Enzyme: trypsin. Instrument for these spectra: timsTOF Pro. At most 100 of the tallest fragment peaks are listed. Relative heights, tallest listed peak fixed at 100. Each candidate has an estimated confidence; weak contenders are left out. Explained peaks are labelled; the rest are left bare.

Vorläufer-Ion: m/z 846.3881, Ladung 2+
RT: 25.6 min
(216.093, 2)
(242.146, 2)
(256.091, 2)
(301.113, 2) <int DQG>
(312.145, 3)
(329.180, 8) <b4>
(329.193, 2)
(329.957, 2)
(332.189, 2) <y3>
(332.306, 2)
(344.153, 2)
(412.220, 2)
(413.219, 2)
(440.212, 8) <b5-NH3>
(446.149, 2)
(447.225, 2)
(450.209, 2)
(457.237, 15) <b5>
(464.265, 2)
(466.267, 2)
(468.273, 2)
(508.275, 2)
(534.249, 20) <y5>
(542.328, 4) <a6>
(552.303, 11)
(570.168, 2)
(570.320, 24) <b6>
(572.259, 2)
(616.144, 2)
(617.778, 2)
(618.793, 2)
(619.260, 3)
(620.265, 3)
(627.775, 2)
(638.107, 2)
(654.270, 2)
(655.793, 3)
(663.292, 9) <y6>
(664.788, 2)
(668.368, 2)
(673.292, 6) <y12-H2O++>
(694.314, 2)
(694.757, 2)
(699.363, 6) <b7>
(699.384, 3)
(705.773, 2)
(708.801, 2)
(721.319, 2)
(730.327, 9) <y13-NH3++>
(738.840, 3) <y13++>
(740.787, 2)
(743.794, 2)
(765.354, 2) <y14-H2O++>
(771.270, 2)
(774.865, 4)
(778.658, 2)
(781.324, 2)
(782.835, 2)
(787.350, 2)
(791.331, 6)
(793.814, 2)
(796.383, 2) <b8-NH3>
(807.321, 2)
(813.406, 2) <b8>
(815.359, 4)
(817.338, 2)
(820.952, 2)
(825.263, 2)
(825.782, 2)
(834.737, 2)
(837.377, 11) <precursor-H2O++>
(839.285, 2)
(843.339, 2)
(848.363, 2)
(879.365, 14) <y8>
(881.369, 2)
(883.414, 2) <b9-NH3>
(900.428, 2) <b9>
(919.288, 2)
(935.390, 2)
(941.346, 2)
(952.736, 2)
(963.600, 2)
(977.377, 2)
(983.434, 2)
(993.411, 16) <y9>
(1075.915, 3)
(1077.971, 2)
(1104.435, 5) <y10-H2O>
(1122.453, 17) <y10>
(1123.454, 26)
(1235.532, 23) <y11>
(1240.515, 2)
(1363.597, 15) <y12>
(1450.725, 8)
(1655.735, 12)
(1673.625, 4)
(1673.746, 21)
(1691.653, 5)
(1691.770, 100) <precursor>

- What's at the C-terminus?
  Lysine [K].

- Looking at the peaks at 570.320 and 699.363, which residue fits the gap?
  gap=129.043; residue=glutamate (E); residue mass=129.043

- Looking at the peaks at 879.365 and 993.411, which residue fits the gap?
  A difference of 114.046 is observed; it matches asparagine (N), residue mass 114.043.

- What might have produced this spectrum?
  SGALQIENSEESDQGK [high, 99%]

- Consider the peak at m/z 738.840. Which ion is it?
  m/z 738.840 is labelled y13++, which refers to the last 13 residues (LQIENSEESDQGK), charge 2+.

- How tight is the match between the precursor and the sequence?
  Using the theoretical m/z of 846.3896, one obtains an error of -1.7 ppm.

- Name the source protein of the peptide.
  Receptor-type tyrosine-protein phosphatase F (EOD39_2129, A0A444U3V6, Acipenser ruthenus), residues 165 to 180 (not unique: other genes encoding it, 46).